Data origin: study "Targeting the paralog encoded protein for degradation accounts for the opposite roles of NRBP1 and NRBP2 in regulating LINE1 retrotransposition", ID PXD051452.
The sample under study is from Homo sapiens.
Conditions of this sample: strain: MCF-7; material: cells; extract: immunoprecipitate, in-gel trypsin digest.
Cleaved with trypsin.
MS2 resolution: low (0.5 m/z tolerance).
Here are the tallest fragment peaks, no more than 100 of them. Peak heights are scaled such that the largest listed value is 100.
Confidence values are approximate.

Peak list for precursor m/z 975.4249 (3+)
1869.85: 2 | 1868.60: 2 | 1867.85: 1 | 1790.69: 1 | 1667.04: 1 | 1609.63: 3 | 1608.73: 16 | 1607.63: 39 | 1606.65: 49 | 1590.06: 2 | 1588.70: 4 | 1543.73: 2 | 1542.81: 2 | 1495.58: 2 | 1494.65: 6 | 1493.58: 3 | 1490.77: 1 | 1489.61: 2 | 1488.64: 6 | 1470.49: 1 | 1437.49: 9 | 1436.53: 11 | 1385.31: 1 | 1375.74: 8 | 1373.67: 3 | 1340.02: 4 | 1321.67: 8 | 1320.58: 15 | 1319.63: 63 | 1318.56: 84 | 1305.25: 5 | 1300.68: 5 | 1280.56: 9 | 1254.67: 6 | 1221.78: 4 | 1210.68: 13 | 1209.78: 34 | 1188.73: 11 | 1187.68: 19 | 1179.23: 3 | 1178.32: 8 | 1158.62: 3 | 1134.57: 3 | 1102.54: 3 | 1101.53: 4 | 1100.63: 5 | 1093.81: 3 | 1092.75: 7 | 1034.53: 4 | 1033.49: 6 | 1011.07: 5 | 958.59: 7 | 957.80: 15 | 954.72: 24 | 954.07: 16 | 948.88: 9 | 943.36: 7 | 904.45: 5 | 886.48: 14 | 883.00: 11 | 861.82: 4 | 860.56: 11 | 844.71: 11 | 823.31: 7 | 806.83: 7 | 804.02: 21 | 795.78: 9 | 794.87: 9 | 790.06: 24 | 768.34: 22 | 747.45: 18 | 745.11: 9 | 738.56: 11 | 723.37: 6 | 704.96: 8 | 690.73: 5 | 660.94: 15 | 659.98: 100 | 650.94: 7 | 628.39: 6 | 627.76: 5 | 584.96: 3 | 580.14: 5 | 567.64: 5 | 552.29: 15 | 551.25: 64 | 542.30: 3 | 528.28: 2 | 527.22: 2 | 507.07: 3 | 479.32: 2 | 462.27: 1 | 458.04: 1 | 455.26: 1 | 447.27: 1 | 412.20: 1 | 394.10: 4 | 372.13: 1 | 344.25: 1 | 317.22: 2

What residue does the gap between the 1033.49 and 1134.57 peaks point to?
The difference is 101.08, which corresponds to threonine (T), residue mass 101.05.

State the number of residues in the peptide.
It contains 27 residues.

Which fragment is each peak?
317.22 y3 | 394.10 b3 | 507.07 b4 | 551.25 y5 | 552.29 y5+i | 659.98 y12^2 | 723.37 y7 | 738.56 b14-18^2 | 745.11 y14^2 | 747.45 b14^2 | 794.87 y15^2 or b15-18^2 | 804.02 b15^2 | 844.71 y24^3 | 883.00 y25^3 | 886.48 y8 | 904.45 b7 | 943.36 b8-18 | 954.07 y18^2 | 1033.49 y9 | 1034.53 y9+i | 1134.57 y10 | 1187.68 b22^2 | 1209.78 y23^2 | 1280.56 b11 | 1318.56 y12 | 1319.63 y12+i | 1340.02 b25^2 | 1375.74 b26^2 | 1436.53 b13 | 1437.49 b13+i | 1488.64 y14 | 1489.61 y14+i | 1493.58 b14 | 1588.70 b15-18 | 1606.65 b15 | 1607.63 b15+i | 1790.69 b17

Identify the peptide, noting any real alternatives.
* YDDLPHYGGM(ox)DGVGIPSTM(ox)YGDPHAAR (confidence 0.99)

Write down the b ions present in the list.
b3, b4, b7, b11, b13, b14, b15, b17, b22, b25 and b26.

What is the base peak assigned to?
At m/z 659.98 the ion is y12^2, which denotes the last 12 residues (PSTMYGDPHAAR), charge 2+.

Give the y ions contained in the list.
y3, y5, y7, y8, y9, y10, y12, y14, y18, y23, y24 and y25.

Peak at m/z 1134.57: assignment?
The peak at m/z 1134.57 comes from y10, that is, the last 10 residues (TMYGDPHAAR), charge 1+.